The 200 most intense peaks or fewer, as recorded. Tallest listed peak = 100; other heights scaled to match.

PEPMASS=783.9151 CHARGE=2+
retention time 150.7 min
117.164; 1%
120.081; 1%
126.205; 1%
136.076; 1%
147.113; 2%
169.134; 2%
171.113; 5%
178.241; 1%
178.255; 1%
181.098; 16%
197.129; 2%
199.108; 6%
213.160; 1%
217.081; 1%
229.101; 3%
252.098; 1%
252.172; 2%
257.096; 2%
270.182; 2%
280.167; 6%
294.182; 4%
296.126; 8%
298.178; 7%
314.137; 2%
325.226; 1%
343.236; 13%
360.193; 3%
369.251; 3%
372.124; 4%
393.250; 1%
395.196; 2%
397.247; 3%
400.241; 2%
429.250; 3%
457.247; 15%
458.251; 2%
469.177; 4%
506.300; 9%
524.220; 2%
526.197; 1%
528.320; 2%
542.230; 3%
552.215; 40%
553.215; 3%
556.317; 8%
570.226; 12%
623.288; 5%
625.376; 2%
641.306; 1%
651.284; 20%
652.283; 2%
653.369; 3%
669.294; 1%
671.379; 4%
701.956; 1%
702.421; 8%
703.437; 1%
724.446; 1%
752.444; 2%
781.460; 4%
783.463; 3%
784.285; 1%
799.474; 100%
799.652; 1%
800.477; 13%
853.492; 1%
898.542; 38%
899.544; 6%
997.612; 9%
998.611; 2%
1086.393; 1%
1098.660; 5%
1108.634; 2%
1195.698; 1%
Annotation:
mz,ion
136.076,imm Y
147.113,y(1)+
169.134,int VP-CO
171.113,int PT-CO
181.098,int PT-H2O
197.129,int VP
199.108,int PT
229.101,a(2)+
257.096,b(2)+
280.167,int PTV-H2O
294.182,int VPP
296.126,int DPT-H2O
298.178,int PTV
314.137,int DPT
325.226,y(3)-H2O+
343.236,y(3)+
360.193,int PVY
372.124,b(3)+
393.250,int VVPP
397.247,int PTVV
400.241,y(7)++
457.247,int PPVY
458.251,int PPVY iso1
469.177,b(4)+
506.300,y(4)+
542.230,a(5)+
552.215,b(5)-H2O+
553.215,b(5)-H2O+ iso1
556.317,int PVYPV
570.226,b(5)+
651.284,b(6)-H2O+
652.283,b(6)-H2O+ iso1
653.369,int PPVYPV
669.294,b(6)+
702.421,y(6)+
799.474,y(7)+
800.477,y(7)+ iso1
898.542,y(8)+
899.544,y(8)+ iso1
997.612,y(9)+
998.611,y(9)+ iso1
1098.660,y(10)+
First choice: C(+39.99)IDPTVVPPVYPVK (confidence 0.75)

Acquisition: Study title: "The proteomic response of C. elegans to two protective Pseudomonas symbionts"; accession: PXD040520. Species sampled: Caenorhabditis elegans. The sample: material: whole body; genotype: wild type; treatment: Escherichia coli OP50 (control); time: 12 h post L4 (young adult); medium: peptone-free medium plates. Protease: trypsin. Note that the data were acquired on Orbitrap Fusion Lumos with HCD fragmentation.